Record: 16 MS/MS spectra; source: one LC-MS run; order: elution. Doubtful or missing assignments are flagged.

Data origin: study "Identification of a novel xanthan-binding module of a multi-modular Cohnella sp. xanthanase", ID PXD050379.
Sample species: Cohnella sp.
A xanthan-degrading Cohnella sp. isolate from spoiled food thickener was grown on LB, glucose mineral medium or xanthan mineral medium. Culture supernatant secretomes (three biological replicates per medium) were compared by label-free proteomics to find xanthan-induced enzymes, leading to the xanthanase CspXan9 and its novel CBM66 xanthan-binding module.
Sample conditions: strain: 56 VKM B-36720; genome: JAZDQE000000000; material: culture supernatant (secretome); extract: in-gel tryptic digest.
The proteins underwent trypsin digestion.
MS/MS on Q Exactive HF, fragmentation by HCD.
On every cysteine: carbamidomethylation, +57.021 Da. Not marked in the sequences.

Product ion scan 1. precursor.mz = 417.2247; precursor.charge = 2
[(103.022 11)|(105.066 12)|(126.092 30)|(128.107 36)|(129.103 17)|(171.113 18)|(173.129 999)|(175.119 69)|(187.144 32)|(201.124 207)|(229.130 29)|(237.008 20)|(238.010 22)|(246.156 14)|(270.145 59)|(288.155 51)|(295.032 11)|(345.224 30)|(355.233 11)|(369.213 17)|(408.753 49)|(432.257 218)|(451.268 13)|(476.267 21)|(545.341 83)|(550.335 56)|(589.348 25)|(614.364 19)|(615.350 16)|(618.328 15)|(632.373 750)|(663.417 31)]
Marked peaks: 175.119 [y1], 345.224 [y3], 476.267 [y4], 589.348 [y5]
Peptide call: NELMLGR via the M+1 peak [favoured, 80%]
Precursor neutral mass: 832.435 Da (M+1 peak)

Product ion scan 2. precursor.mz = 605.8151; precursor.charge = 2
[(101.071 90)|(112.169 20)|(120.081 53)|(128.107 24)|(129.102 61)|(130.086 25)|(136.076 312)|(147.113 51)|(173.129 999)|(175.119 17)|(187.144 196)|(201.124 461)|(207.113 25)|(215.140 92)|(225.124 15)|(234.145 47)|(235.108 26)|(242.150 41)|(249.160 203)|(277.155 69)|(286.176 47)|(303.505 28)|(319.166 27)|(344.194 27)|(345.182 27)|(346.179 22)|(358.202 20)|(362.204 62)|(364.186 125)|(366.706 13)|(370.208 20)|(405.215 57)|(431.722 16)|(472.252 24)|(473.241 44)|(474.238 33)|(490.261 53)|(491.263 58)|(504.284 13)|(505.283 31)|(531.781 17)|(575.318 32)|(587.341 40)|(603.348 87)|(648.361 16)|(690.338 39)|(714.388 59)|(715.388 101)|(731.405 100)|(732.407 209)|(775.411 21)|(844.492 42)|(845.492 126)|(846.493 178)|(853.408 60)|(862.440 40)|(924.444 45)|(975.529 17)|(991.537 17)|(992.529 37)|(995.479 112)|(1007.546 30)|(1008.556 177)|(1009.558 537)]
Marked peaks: 175.119 [y1], 504.284 [y4], 575.318 [y5], 690.338 [y6], 853.408 [y7], 924.444 [y8], 995.479 [y9], 215.140 [b2], 286.176 [b3], 187.144 [a2], 136.076 [imm Y], 505.283 [y4+i]
Peptide call: TLAAYDASLER via the M+1 peak [probable, 85%]
Precursor neutral mass: 1209.616 Da (M+1 peak)

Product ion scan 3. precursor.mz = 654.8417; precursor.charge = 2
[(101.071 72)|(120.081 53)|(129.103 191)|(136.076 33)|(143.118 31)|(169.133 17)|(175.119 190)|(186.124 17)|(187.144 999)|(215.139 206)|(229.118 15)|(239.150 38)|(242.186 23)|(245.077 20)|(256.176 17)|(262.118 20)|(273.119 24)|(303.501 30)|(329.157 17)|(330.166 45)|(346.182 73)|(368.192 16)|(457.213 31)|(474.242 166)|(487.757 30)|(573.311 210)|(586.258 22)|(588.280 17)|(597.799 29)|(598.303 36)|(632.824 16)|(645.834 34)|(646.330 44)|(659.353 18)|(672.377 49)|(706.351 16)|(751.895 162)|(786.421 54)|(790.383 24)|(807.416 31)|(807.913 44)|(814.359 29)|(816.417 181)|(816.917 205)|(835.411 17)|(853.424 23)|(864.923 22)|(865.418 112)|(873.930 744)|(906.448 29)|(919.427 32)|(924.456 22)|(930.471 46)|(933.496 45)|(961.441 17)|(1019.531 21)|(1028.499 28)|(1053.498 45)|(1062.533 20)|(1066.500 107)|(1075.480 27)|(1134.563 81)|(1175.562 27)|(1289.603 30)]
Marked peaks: 175.119 [y1], 706.351 [y6], 853.424 [y7], 924.456 [y8], 1053.498 [y9], 256.176 [b2], 835.411 [b7], 906.448 [b8], 1019.531 [b9], 1134.563 [b10], 273.119 [y2-NH3], 588.280 [y5-NH3], 239.150 [b2-NH3], 368.192 [b3-NH3], 807.416 [a7], 645.834 [precursor-H2O^2], 646.330 [precursor-NH3^2], 120.081 [imm F]
Peptide call: VRQ[Deamidated]AFTMAIDR [probable, 90%]
Mass error: +2.5 ppm | Precursor neutral mass: 1307.669 Da

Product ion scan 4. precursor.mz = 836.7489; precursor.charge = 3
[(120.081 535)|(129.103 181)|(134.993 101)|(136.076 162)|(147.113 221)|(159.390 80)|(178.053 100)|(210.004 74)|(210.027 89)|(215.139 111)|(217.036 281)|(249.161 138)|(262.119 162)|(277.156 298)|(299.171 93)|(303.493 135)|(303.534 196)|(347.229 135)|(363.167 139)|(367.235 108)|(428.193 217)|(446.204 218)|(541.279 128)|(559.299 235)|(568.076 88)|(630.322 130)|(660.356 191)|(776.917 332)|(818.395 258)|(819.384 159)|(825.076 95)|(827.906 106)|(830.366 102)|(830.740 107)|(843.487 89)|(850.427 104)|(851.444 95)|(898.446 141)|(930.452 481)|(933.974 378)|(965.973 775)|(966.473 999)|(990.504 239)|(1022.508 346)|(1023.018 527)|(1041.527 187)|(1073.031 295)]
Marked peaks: 147.113 [y1], 347.229 [y3], 660.356 [y6], 776.917 [y14^2], 930.452 [y16^2], 965.973 [y17^2], 1022.508 [y18^2], 1073.031 [y19^2], 262.119 [b3], 363.167 [b4], 129.103 [y1-H2O], 933.974 [y17-CH4SO^2], 446.204 [b5-H2O], 630.322 [b7-H2O], 830.740 [precursor-NH3^3], 215.139 [internal-TI], 120.081 [imm F], 966.473 [y17^2+i], 1023.018 [y18^2+i]
Peptide call: GGFTTIACM[Oxidation]PNTRPVIDTPDTVK via the M+1 peak [secure, 99%]
Precursor neutral mass: 2507.225 Da (M+1 peak)

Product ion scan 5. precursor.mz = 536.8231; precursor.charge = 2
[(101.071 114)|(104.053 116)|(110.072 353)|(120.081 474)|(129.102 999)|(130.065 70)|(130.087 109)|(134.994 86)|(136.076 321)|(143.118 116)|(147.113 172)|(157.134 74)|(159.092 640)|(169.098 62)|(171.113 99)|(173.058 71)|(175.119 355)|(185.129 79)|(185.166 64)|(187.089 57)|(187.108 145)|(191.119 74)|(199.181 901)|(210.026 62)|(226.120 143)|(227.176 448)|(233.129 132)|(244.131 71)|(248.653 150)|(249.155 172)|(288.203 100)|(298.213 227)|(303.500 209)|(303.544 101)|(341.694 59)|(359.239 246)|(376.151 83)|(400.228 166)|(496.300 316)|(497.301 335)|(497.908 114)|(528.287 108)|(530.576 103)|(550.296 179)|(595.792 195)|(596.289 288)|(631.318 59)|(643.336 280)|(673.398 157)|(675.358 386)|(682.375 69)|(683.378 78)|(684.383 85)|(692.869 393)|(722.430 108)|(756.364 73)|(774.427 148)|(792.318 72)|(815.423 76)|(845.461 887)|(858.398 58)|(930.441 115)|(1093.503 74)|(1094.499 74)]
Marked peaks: 175.119 [y1], 400.228 [y3], 528.287 [y4], 675.358 [y5], 774.427 [y6], 845.461 [y7], 227.176 [b2], 298.213 [b3], 199.181 [a2], 101.071 [imm Q], 120.081 [imm F]
Peptide call: ILAVFQPQR via the M+1 peak [favoured, 80%]; IIAVFQPQR via the M+1 peak [outside chance, 20%]
The sequence fits with Ile and with Leu.
Precursor neutral mass: 1071.632 Da (M+1 peak)

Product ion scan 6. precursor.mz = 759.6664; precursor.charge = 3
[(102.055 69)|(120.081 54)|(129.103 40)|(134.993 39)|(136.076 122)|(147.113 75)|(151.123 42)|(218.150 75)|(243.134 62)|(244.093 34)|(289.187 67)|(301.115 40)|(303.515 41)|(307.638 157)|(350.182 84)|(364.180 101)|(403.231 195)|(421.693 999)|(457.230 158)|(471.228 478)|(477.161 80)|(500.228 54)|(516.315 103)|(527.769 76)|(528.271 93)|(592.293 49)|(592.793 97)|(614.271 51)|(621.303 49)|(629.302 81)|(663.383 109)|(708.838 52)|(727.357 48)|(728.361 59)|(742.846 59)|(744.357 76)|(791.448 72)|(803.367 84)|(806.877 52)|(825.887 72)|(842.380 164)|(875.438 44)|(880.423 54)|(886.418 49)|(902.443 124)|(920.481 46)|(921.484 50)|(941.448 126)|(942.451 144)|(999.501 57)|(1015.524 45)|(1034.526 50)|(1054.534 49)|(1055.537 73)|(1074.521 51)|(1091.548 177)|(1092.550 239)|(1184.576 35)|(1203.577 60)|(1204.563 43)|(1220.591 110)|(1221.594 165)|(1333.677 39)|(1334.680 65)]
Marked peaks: 886.418 [y7], 999.501 [y8], 708.838 [y12^2], 744.357 [y13^2], 471.228 [y4-NH3], 477.161 [b4-H2O], 102.055 [a1], 120.081 [imm F], 136.076 [imm Y]
Peptide call: ESYDM[Oxidation]FACSGILFNHESPR via the M+1 peak [uncertain, 60%]; HGSGSGHSSSHGQHGSGSGRSSSR [outside chance, 5%]
The evidence is split between these peptides.
Precursor neutral mass: 2275.977 Da (M+1 peak)

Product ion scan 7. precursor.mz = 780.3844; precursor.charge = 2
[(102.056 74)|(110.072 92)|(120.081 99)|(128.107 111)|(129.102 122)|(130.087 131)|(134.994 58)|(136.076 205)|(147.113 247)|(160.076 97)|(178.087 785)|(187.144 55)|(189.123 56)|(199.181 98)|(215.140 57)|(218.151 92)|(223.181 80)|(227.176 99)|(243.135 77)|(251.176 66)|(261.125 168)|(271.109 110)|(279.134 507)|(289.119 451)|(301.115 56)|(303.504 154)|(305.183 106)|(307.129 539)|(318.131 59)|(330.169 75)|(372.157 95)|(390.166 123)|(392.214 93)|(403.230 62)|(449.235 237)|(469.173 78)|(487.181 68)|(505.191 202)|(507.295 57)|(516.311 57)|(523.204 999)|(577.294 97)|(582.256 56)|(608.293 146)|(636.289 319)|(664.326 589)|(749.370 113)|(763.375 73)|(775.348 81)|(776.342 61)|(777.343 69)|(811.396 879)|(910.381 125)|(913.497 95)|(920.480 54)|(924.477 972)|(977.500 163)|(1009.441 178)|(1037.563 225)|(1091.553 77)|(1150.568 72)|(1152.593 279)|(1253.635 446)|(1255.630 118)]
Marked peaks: 147.113 [y1], 218.151 [y2], 305.183 [y3], 392.214 [y4], 449.235 [y5], 577.294 [y6], 664.326 [y7], 811.396 [y8], 924.477 [y9], 1037.563 [y10], 1152.593 [y11], 1253.635 [y12], 307.129 [b2], 523.204 [b4], 636.289 [b5], 749.370 [b6], 129.102 [y1-H2O], 130.087 [y1-NH3], 289.119 [b2-H2O], 390.166 [b3-H2O], 505.191 [b4-H2O], 178.087 [a1], 279.134 [a2], 608.293 [a5], 199.181 [internal-IL-CO], 227.176 [internal-IL], 318.131 [internal-TTD], 330.169 [internal-TDI], 120.081 [imm F], 136.076 [imm Y]
Peptide call: [Acetyl]-YTTDILFSQGSSAK [probable, 85%]
Mass error: +1.8 ppm | Precursor neutral mass: 1558.754 Da

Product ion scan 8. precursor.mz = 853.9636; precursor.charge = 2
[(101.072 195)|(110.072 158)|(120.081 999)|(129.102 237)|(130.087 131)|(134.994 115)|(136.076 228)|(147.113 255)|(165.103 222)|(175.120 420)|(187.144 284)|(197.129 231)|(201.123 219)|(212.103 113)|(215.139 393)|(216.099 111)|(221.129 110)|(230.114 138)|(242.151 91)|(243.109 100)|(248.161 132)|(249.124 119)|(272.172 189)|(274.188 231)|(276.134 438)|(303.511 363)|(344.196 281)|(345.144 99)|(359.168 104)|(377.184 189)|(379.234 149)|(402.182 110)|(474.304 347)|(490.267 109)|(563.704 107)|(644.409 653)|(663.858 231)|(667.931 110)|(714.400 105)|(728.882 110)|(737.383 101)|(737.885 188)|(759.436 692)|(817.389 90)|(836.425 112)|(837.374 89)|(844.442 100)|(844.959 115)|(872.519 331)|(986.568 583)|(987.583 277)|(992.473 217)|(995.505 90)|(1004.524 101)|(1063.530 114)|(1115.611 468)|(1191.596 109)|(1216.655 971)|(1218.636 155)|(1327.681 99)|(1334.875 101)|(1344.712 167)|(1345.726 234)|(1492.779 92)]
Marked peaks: 175.120 [y1], 274.188 [y2], 474.304 [y4], 644.409 [y6], 759.436 [y7], 872.519 [y8], 986.568 [y9], 1115.611 [y10], 1216.655 [y11], 1344.712 [y12], 215.139 [b2], 490.267 [b4], 1327.681 [y12-NH3], 663.858 [y12-H2O^2], 737.383 [y13-H2O^2], 737.885 [y13-NH3^2], 197.129 [b2-H2O], 344.196 [b3-H2O], 187.144 [a2], 201.123 [internal-TV], 212.103 [internal-QT-H2O], 221.129 [internal-TF-CO], 230.114 [internal-QT], 249.124 [internal-TF], 276.134 [internal-FQ], 345.144 [internal-TEN], 377.184 [internal-TFQ], 101.072 [imm Q], 120.081 [imm F], 1345.726 [y12+i]
Peptide call: LTFQTENLDGLTVVR via the M+1 peak [secure, 99%]
Precursor neutral mass: 1705.913 Da (M+1 peak)

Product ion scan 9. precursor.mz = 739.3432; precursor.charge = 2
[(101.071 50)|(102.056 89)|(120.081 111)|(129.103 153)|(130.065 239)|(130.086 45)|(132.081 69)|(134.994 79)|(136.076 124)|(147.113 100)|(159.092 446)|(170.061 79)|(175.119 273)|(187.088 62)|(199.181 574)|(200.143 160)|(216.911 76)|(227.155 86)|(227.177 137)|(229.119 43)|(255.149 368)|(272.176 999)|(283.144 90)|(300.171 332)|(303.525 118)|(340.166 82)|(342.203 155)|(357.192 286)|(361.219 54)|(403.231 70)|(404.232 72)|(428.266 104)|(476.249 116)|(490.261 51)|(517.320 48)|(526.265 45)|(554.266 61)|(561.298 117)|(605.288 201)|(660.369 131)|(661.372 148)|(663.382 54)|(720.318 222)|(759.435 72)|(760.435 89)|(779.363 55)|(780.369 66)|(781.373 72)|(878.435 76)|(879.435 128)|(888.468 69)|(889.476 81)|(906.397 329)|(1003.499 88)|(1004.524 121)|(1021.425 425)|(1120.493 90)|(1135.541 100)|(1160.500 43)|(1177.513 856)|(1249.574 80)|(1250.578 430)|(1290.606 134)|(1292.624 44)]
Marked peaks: 175.119 [y1], 476.249 [y4], 605.288 [y5], 720.318 [y6], 906.397 [y7], 1021.425 [y8], 1120.493 [y9], 1177.513 [y10], 1290.606 [y11], 300.171 [b2], 357.192 [b3], 272.176 [a2], 102.056 [imm E], 159.092 [imm W]
Peptide call: WLGVDWDESVDR via the M+1 peak [secure, 99%]
Precursor neutral mass: 1476.672 Da (M+1 peak)

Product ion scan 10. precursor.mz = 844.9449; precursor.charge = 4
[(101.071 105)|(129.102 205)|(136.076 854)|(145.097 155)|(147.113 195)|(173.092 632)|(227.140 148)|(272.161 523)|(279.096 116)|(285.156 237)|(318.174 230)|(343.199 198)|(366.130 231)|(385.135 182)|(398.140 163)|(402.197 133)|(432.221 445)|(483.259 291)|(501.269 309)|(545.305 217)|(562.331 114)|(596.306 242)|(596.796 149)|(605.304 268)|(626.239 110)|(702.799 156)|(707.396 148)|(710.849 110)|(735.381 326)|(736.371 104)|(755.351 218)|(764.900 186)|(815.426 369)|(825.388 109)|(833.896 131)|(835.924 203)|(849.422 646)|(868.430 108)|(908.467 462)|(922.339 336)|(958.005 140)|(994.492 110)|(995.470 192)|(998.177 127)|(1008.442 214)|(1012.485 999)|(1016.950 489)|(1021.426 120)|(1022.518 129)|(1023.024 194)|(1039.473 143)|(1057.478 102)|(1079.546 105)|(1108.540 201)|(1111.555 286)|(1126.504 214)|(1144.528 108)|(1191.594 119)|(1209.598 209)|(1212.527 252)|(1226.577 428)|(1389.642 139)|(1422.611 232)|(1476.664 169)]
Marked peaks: 147.113 [y1], 707.396 [y14^2], 764.900 [y15^2], 815.426 [y16^2], 908.467 [y17^2], 958.005 [y18^2], 1022.518 [y19^2], 998.177 [y27^3], 285.156 [b3], 129.102 [a2], 101.071 [imm Q], 136.076 [imm Y], 1023.024 [y19^2+i]
Peptide call: VGQVTNYDKLTLEVWTDGSIRPEEAVSLGAK via the M+1 peak [probable, 85%]
Precursor neutral mass: 3375.750 Da (M+1 peak)

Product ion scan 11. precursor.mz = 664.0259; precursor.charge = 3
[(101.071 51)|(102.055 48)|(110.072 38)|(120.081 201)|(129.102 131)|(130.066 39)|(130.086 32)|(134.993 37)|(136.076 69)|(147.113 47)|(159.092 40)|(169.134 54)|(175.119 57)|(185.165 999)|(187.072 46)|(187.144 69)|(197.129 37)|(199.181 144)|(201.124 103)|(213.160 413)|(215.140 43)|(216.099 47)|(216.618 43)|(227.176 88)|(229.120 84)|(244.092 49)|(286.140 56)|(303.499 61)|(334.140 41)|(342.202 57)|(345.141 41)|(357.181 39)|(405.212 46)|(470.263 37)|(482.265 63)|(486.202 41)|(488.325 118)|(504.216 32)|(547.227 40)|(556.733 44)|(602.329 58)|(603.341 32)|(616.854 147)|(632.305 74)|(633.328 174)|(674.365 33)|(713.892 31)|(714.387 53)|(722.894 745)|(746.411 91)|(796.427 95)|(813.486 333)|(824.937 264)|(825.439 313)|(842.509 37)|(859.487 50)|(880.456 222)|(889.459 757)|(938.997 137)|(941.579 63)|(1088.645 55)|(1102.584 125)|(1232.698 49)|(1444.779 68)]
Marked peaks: no assignments
Peptide call: none found
Precursor neutral mass: 1989.056 Da

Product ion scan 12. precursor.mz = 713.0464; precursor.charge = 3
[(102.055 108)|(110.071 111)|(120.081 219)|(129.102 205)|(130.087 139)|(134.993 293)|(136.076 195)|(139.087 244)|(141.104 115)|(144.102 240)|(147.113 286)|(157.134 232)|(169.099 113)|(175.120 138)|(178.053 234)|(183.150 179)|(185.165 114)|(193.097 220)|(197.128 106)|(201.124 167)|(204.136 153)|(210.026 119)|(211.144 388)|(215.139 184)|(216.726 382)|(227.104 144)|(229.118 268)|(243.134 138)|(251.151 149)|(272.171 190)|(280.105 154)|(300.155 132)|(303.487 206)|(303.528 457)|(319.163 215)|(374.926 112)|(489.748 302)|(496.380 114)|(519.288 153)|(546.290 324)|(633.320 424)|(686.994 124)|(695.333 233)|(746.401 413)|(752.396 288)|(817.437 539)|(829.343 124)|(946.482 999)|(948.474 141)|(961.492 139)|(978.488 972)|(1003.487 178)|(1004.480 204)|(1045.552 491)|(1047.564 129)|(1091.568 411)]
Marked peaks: 147.113 [y1], 204.136 [y2], 319.163 [y3], 519.288 [y5], 633.320 [y6], 746.401 [y7], 817.437 [y8], 946.482 [y9], 1045.552 [y10], 251.151 [b2], 752.396 [b7], 978.488 [b9], 489.748 [b9^2], 1091.568 [b10], 546.290 [b10^2], 129.102 [y1-H2O], 130.087 [y1-NH3], 201.124 [internal-SL], 215.139 [internal-LE-CO], 227.104 [internal-PE], 229.118 [internal-VE], 243.134 [internal-LE], 300.155 [internal-VEA], 102.055 [imm E], 110.071 [imm H]
Peptide call: IHLETTGPEIVEAINSLDGK via the M+1 peak [secure, 99%]
Precursor neutral mass: 2136.117 Da (M+1 peak)

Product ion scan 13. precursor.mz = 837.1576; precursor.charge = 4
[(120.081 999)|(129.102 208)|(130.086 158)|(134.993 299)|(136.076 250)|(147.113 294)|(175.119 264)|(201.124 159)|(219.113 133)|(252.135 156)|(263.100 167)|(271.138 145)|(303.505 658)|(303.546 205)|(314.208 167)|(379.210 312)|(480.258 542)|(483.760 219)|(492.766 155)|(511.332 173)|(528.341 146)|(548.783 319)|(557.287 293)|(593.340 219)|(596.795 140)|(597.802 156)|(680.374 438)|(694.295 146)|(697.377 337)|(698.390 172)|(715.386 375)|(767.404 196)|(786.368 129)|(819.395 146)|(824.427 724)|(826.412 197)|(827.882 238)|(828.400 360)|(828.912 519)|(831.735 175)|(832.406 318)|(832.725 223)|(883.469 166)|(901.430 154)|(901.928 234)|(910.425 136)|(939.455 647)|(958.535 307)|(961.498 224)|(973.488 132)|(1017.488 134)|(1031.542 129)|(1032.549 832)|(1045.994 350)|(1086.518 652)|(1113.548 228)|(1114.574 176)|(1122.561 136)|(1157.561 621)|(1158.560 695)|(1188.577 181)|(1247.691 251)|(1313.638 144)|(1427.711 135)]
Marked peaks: 175.119 [y1], 379.210 [y3], 480.258 [y4], 593.340 [y5], 680.374 [y6], 767.404 [y7], 824.427 [y8], 939.455 [y9], 1086.518 [y10], 1157.561 [y11], 1313.638 [y13], 1427.711 [y14], 715.386 [b6], 883.469 [b8], 492.766 [b9^2], 1113.548 [b10], 557.287 [b10^2], 786.368 [b14^2], 910.425 [b16^2], 828.400 [y16-H2O^2], 828.912 [y16-NH3^2], 697.377 [b6-H2O], 483.760 [b9-H2O^2], 827.882 [b15-H2O^2], 901.430 [b16-H2O^2], 201.124 [internal-SI], 219.113 [internal-AF], 263.100 [internal-FD], 271.138 [internal-VNG], 120.081 [imm F], 901.928 [b16-H2O^2+i], 1158.560 [y11+i]
Peptide call: [Acetyl]-AHHITLPATEVDEDTFVNGVAFDGSSITGFR [uncertain, 50%]
Precursor neutral mass: 3344.601 Da

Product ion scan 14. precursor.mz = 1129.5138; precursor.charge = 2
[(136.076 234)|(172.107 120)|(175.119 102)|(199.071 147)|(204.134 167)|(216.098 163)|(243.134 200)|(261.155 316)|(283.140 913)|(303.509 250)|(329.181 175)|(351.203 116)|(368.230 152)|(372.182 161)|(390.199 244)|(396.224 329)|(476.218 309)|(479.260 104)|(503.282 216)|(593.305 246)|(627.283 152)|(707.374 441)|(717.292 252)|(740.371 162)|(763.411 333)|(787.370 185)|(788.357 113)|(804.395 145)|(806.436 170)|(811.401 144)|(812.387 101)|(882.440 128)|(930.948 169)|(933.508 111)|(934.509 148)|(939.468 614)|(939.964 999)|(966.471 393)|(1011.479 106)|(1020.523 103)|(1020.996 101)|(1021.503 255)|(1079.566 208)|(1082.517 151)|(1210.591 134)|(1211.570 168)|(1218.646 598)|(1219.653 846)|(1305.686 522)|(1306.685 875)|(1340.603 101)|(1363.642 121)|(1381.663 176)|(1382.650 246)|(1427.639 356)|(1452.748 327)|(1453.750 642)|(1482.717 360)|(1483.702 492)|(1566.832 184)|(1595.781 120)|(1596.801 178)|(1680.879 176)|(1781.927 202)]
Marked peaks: 204.134 [y2], 351.203 [y3], 627.283 [y5], 740.371 [y6], 811.401 [y7], 882.440 [y8], 1011.479 [y9], 1082.517 [y10], 1211.570 [y11], 1340.603 [y12], 1427.639 [y13], 243.134 [b2], 372.182 [b3], 717.292 [b6], 1363.642 [y13-CH4SO]
Peptide call: IEETEDISEEAEAALM[Oxidation]EFGK via the M+1 peak [probable, 90%]
Precursor neutral mass: 2257.013 Da (M+1 peak)

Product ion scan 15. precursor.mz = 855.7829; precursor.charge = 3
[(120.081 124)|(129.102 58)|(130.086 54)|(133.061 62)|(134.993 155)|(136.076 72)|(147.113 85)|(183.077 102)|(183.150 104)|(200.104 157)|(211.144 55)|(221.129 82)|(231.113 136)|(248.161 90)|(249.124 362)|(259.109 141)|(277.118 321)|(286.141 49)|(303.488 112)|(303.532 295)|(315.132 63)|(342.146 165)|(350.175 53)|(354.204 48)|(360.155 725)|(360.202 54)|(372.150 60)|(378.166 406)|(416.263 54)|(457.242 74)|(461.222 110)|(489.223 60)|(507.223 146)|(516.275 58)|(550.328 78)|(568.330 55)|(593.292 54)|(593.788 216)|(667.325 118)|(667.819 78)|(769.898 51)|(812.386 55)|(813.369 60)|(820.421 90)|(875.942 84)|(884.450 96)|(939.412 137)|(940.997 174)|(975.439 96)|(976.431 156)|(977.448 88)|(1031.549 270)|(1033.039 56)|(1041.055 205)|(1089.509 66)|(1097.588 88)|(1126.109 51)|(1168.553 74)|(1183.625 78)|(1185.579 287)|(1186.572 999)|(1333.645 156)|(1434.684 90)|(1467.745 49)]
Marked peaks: 416.263 [y3], 1097.588 [y9], 1467.745 [y13], 769.898 [y14^2], 820.421 [y15^2], 884.450 [y16^2], 940.997 [y17^2], 1041.055 [y19^2], 1126.109 [y21^2], 1183.625 [y22^2], 200.104 [b2], 315.132 [b3], 372.150 [b4], 875.942 [y16-NH3^2], 183.077 [b2-NH3]
Peptide call: AQDGISLIQTAEGALNETHSILQR [probable, 90%]
Mass error: +2.9 ppm | Precursor neutral mass: 2564.327 Da | Termini: one end was not made by the enzyme

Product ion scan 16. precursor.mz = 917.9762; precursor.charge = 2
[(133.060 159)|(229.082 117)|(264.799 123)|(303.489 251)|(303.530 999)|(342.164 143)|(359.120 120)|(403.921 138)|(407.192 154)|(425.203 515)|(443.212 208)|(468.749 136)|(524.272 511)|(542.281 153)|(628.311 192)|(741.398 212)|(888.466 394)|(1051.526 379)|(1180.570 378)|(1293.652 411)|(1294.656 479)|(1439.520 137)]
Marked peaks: 628.311 [y6], 741.398 [y7], 888.466 [y8], 1051.526 [y9], 1180.570 [y10], 1293.652 [y11], 229.082 [b2], 342.164 [b3], 443.212 [b4], 542.281 [b5], 1294.656 [b11], 425.203 [b4-H2O], 524.272 [b5-H2O]
Peptide call: [Acetyl]-EGLTVLEYFISTHGAR [probable, 85%]
Mass error: +6.4 ppm | Precursor neutral mass: 1833.938 Da